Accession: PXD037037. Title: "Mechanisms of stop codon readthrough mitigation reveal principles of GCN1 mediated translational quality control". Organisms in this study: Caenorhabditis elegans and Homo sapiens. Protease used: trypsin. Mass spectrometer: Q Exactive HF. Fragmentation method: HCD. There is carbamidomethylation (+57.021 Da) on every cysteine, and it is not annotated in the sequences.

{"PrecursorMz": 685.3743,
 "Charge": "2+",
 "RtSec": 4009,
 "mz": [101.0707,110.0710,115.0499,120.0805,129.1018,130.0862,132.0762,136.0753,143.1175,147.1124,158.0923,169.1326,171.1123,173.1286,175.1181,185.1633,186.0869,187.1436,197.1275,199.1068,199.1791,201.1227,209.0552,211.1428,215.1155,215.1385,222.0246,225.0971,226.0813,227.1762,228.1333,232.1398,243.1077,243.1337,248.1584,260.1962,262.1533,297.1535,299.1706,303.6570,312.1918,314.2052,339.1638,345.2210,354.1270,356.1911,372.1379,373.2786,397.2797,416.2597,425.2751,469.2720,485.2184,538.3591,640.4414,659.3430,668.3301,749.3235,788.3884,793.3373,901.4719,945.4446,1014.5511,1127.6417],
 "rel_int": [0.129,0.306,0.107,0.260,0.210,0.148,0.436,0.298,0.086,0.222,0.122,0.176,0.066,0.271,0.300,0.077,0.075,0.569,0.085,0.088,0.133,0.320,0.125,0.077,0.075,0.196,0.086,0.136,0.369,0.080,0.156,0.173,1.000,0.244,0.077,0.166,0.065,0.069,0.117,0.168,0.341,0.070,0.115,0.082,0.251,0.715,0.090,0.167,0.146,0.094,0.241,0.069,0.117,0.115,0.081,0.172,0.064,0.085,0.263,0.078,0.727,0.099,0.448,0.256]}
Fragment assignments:
b2+	243.1077
y8+	901.4719
b3+	356.1911
y9+	1014.5511
b2-NH3+	226.0813
y1+	175.1181
y7+	788.3884
y10+	1127.6417
int(LE)	243.1337
int(LE-CO)	215.1385
y2+	232.1398
y6+	659.3430
b2-H2O+	225.0971
int(LI-CO)	199.1791
imm Q	101.0707
y1-NH3+	158.0923
b3-NH3+	339.1638
y4+	416.2597
int(LG-CO)	143.1175
y3+	345.2210
int(LI)	227.1762
a2+	215.1155
b4+	469.2720
int(LG)	171.1123
Peptide call: NQLILENEALGR [high, 99%]
Modified residues: none
Calculated mass: 1368.7361 Da
Intensity explained: 47%
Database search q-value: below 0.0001
Protein match: Golgin-45 (BLZF1, Q9H2G9)
Species: Homo sapiens